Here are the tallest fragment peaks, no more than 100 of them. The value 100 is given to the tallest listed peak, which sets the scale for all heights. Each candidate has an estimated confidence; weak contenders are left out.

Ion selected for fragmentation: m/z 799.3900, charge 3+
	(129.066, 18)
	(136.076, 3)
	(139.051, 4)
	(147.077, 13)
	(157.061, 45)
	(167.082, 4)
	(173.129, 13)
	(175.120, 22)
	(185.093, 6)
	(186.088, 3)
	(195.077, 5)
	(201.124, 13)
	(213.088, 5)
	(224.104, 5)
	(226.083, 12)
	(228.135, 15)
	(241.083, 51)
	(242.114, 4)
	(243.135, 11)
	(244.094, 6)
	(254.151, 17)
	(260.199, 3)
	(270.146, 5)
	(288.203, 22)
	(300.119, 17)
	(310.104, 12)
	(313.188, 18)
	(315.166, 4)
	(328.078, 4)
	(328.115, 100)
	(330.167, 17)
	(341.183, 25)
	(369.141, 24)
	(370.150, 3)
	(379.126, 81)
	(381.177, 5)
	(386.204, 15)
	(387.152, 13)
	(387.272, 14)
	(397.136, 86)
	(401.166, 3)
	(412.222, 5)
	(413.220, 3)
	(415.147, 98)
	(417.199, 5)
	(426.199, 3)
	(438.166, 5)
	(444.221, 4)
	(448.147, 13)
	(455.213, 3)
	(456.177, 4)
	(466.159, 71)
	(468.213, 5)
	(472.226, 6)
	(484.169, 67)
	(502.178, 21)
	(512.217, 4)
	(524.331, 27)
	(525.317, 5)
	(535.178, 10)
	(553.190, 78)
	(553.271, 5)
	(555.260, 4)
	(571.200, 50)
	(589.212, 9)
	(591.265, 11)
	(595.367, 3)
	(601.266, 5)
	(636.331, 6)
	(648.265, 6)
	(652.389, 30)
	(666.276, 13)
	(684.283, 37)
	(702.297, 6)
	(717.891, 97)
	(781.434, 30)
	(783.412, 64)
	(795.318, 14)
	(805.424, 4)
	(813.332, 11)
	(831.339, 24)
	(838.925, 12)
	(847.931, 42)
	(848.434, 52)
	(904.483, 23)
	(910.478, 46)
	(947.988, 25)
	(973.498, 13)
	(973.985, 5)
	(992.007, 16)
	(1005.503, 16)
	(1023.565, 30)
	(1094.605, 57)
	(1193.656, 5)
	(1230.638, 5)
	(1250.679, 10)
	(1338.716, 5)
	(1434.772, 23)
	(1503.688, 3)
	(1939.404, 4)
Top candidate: [-17.0265]-QESSSSLEMPSGVALEEGAHVLR
Confidence: 99%
Monoisotopic mass: 2395.1326 Da
Backbone bonds with an ion: 20 of 22
Protein's organism: Homo sapiens
Neutral mass: 2395.148 Da
Ion assignments: 175.120: y1; 288.203: y2; 387.272: y3; 524.331: y4; 595.367: y5; 652.389: y6; 781.434: y7; 910.478: y8; 1023.565: y9; 1094.605: y10; 1193.656: y11; 1250.679: y12; 1434.772: y14; 717.891: y14²⁺; 783.412: y15²⁺; 847.931: y16²⁺; 904.483: y17²⁺; 947.988: y18²⁺; 241.083: b2; 328.115: b3; 415.147: b4; 502.178: b5; 589.212: b6; 702.297: b7; 831.339: b8; 838.925: y16-H2O²⁺; 310.104: b3-H2O; 397.136: b4-H2O; 484.169: b5-H2O; 571.200: b6-H2O; 684.283: b7-H2O; 813.332: b8-H2O; 213.088: a2; 300.119: a3; 387.152: a4; 129.066: internal GA; 167.082: internal PS-H2O; 173.129: internal SL-CO; 185.093: internal PS; 201.124: internal SL; 224.104: internal PSG-H2O; 228.135: internal GVA; 242.114: internal PSG; 243.135: internal LE; 315.166: internal SGVA; 330.167: internal SLE; 341.183: internal PSGV; 412.222: internal PSGVA; 417.199: internal SSLE; 848.434: y16²⁺+i

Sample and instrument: In terms of species, the sample is from Homo sapiens. Proteins were cut into peptides with trypsin. Peptides were fragmented with HCD.